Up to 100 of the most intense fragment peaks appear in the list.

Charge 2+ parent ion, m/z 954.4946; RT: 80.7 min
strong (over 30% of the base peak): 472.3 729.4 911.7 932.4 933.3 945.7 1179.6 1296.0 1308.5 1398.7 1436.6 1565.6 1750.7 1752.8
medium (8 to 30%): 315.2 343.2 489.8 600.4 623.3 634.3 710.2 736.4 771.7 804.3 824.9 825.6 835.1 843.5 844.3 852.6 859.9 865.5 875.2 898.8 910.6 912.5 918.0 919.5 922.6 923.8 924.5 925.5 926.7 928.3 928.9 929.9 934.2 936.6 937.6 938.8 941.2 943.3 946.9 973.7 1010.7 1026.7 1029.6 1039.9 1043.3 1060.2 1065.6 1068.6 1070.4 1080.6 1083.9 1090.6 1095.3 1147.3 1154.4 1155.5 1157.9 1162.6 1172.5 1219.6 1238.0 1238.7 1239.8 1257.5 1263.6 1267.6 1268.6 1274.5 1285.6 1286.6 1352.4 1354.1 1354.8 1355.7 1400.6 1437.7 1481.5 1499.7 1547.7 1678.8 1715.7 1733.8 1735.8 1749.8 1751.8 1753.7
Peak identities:
| m/z | ion |
|---|---|
| 315.2 | a(1) |
| 343.2 | b(1) |
| 472.3 | b(2) |
| 600.4 | b(3) |
| 623.3 | y(5) |
| 729.4 | b(4) |
| 736.4 | y(6) |
| 843.5 | b(5) |
| 945.7 | precursor-H2O^2 |
| 1065.6 | y(8) |
| 1172.5 | b(7) |
| 1179.6 | y(9) |
| 1257.5 | a(8) |
| 1267.6 | b(8)-H2O |
| 1268.6 | b(8)-NH3 |
| 1285.6 | b(8) |
| 1286.6 | b(8)+i |
| 1308.5 | y(10) |
| 1398.7 | b(9) |
| 1436.6 | y(11) |
| 1437.7 | y(11)+i |
| 1499.7 | b(10) |
| 1547.7 | y(12)-H2O |
| 1565.6 | y(12) |
| 1715.7 | b(12)-H2O |
| 1733.8 | b(12) |
Likeliest peptide: [TMT6plex]-LEQENC[Nethylmaleimide]TLLTSFR
Est. probability: 99%
PTMs: a TMT 6/10/11-plex tag on the N-terminus and N-ethylmaleimide on C6
Theoretical neutral mass: 1906.9662 Da
Protein match: WD repeat and FYVE domain-containing protein 2 (Wdfy2, Q8BUB4)
Protein positions: 184-196

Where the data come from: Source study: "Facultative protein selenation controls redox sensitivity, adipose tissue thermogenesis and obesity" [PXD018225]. The biological source of the sample is Mus musculus. Digestion of the proteins employed trypsin. Fragment spectra were generated by CID and measured on LTQ Orbitrap Velos. Fragment m/z values are accurate only to about 0.5.